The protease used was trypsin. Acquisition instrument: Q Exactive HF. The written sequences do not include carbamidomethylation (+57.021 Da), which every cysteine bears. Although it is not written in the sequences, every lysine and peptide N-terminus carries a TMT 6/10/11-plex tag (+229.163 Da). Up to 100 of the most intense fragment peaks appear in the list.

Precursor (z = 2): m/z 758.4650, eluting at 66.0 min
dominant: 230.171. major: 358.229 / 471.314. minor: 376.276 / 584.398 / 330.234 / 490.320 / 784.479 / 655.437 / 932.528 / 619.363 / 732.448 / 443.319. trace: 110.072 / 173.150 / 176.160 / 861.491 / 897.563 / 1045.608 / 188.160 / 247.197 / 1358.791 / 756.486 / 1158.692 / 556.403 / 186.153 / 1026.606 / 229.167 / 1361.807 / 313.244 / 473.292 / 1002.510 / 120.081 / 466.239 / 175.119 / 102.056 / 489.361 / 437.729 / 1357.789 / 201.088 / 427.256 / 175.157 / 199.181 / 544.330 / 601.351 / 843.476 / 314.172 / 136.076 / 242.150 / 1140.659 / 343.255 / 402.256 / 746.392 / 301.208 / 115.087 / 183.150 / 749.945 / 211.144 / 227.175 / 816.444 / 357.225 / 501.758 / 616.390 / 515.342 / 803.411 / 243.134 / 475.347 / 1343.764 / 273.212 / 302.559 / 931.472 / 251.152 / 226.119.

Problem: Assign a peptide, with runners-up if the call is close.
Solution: QLIAELENK
Confidence: 0.99
Also possible: none

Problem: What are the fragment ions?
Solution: 376.276 y1 +K | 490.320 y2 +N | 619.363 y3 +E | 732.448 y4 +L | 861.491 y5 +E | 932.528 y6 +A | 1045.608 y7 +I | 1158.692 y8 +L | 358.229 b1 +Q | 471.314 b2 +L | 584.398 b3 +I | 655.437 b4 +A | 784.479 b5 +E | 897.563 b6 +L | 1026.606 b7 +E | 1140.659 b8 +N | 473.292 y2-NH3 | 601.351 y3-H2O | 843.476 y5-H2O | 330.234 a1 | 443.319 a2 | 556.403 a3 | 756.486 a5 | 749.945 precursor-NH3^2 | 199.181 int. LI-CO | 201.088 int. AE | 227.175 int. LI | 243.134 int. EL | 314.172 int. IAE | 427.256 int. LIAE | 102.056 Imm-E | 230.171 whole tag